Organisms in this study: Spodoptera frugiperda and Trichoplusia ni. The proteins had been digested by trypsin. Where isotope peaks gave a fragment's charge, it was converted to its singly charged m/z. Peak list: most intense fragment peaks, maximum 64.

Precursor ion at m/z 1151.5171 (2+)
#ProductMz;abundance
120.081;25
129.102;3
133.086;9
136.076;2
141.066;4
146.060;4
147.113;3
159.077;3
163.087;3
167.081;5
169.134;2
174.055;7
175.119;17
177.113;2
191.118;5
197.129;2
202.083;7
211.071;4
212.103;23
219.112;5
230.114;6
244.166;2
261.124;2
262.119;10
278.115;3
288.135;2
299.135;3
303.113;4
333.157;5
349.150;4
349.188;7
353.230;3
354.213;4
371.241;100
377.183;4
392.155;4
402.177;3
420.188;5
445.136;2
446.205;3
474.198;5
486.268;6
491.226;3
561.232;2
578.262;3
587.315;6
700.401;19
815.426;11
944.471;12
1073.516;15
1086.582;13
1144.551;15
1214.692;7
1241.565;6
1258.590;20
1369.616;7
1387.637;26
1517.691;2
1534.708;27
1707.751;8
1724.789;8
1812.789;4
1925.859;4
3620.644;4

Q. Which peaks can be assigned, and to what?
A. y1 +R 175.119; y3 +PV 371.241; y4 +D 486.268; y5 +T 587.315; y6 +L 700.401; y7 +D 815.426; y8 +E 944.471; y9 +E 1073.516; y10 +A 1144.551; y11 +N 1258.590; y12 +E 1387.637; y13 +F 1534.708; y14 +W(kyn) 1724.789; y16 +NS 1925.859; b2 +AS 159.077; b3 +A 230.114; b4 +F 377.183; b5 +N 491.226; b6 +S 578.262; y3-H2O 353.230; y3-NH3 354.213; y11-NH3 1241.565; y12-H2O 1369.616; y13-NH3 1517.691; y14-NH3 1707.751; b2-H2O 141.066; b3-H2O 212.103; b5-NH3 474.198; b6-NH3 561.232; a4 349.188; internal PV-CO 169.134; internal AF-CO 191.118; internal PV 197.129; internal NS 202.083; internal AF 219.112; internal FN 262.119; internal SW(kyn) 278.115; internal AFN 333.157; internal FNS 349.150; internal NSW(kyn) 392.155; internal SAFN 420.188; imm. F 120.081

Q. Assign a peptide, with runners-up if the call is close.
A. ASAFNSW(kyn)FENAEEDLTDPVR, probability 90%

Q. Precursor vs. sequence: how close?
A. Using the theoretical m/z of 1151.5166, one obtains an error of +0.5 ppm.

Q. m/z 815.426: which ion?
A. m/z 815.426 represents y7, namely the last 7 residues (DLTDPVR), charge 1+.

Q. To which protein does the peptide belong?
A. Spectrin alpha chain isoform X1 (LOC118262349, A0A9R0DVP7, Spodoptera frugiperda), residues 2073 to 2092; number of other genes with the same peptide: 1.